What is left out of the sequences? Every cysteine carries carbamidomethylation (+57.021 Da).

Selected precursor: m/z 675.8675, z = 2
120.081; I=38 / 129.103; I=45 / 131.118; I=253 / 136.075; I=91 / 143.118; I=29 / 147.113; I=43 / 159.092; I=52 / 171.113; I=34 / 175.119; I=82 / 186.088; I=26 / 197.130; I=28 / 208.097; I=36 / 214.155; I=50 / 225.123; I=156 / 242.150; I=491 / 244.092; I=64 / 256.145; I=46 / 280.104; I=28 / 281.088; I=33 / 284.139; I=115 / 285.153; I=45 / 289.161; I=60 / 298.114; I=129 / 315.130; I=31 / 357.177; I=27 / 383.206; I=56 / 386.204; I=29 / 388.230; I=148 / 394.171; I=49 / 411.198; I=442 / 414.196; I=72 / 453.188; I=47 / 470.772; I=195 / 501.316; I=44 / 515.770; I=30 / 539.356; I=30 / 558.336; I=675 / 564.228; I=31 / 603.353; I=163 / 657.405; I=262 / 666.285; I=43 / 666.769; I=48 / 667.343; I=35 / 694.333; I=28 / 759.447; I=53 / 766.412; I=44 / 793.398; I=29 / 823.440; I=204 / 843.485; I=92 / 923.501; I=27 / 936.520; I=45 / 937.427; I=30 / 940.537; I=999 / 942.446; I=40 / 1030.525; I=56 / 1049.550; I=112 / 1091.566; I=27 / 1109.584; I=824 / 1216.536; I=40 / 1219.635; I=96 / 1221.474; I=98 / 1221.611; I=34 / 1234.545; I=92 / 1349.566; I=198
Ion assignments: nothing assigned
Proposed peptide: unknown

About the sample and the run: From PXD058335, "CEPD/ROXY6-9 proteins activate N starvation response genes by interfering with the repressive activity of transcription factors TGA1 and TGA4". The origin of the sample is Arabidopsis thaliana. Protein cleavage by trypsin. The mass spectrometer used for acquisition was Q Exactive HF. Peaks come from MaxQuant's processed lists, in which most multiply charged fragments are given as 1+.